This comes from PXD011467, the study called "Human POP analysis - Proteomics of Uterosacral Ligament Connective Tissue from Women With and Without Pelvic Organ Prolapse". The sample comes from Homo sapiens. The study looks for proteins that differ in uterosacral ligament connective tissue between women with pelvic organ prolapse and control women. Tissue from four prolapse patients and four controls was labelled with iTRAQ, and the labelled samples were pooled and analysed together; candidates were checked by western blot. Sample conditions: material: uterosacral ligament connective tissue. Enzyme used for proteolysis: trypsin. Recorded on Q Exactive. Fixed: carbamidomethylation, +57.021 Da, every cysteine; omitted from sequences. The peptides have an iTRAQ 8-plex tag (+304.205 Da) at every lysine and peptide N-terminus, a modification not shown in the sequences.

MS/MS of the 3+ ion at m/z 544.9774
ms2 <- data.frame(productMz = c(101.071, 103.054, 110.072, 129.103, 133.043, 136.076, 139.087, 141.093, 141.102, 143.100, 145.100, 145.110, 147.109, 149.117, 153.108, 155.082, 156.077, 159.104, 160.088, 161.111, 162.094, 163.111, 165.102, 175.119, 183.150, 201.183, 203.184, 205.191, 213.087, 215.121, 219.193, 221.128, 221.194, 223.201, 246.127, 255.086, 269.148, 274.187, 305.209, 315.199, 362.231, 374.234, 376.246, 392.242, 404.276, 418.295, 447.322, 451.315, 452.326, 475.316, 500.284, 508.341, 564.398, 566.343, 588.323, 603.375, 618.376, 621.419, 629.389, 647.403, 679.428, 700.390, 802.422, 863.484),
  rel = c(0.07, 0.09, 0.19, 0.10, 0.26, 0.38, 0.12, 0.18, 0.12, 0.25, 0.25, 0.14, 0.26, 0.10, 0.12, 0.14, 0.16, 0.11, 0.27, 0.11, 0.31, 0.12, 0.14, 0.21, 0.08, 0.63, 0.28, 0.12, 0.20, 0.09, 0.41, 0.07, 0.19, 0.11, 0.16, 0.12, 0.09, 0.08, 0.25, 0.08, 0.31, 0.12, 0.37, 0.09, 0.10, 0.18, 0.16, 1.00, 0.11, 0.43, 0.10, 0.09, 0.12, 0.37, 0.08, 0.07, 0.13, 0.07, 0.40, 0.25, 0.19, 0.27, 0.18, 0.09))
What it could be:
1) GLATFCLDK (0.99)
Chemical formula: C59[13C]14H121N17[15N]2O20S; Calculated mass: 1631.9166 Da; Mass error: -3.8 ppm; Intensity explained: 29%; Bonds covered: 6 of 8; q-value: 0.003; Order taken from the database: A3-T4, F5-C6
Fragment matches:
- immonium C(cam), 133.04
- cleaved tag, 305.21
- b1+, 362.23
- a2+, 447.32
- y1+, 451.32
- b2+, 475.32
- y2+, 566.34
- b4-H2O+, 629.39
- b4+, 647.40
- y3+, 679.43